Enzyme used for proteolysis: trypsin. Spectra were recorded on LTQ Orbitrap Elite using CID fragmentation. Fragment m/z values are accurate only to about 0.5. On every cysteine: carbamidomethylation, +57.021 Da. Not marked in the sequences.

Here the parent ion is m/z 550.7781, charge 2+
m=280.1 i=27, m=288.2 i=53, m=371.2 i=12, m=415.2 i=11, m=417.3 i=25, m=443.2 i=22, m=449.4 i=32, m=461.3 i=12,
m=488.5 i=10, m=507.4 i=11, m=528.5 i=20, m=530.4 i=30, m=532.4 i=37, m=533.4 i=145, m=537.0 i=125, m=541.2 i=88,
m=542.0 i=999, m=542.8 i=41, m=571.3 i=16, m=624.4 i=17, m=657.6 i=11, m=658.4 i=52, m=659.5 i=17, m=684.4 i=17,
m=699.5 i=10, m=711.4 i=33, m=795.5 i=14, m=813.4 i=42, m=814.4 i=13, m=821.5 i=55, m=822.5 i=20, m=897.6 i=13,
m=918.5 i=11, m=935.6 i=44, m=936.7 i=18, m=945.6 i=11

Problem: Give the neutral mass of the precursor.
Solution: It is 1099.542 Da, since (m/z − 1.00728) × 2 gives that value.

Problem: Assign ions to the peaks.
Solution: 288.2 [y2+ +LR]; 417.3 [y3+ +E]; 530.4 [y4+ +L]; 658.4 [y5+ +Q]; 821.5 [y6+ +Y]; 935.6 [y7+ +N]; 280.1 [b2+ +(fo)-HN]; 443.2 [b3+ +Y]; 571.3 [b4+ +Q]; 684.4 [b5+ +L]; 813.4 [b6+ +E]; 542.0 [prec-H2O++]; 659.5 [y5+ isotope]; 814.4 [b6+ isotope]; 822.5 [y6+ isotope]; 936.7 [y7+ isotope]

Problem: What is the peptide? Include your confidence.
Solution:
1. (fo)-HNYQLELR | 85%

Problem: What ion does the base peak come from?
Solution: Peak at m/z 542.0, assigned prec-H2O++: the whole peptide after loss of water.

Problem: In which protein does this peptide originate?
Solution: HLA class II histocompatibility antigen, DQ beta 1 chain (HLA-DQB1, P01920), residues 113 to 120.

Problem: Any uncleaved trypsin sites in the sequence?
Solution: No missed sites.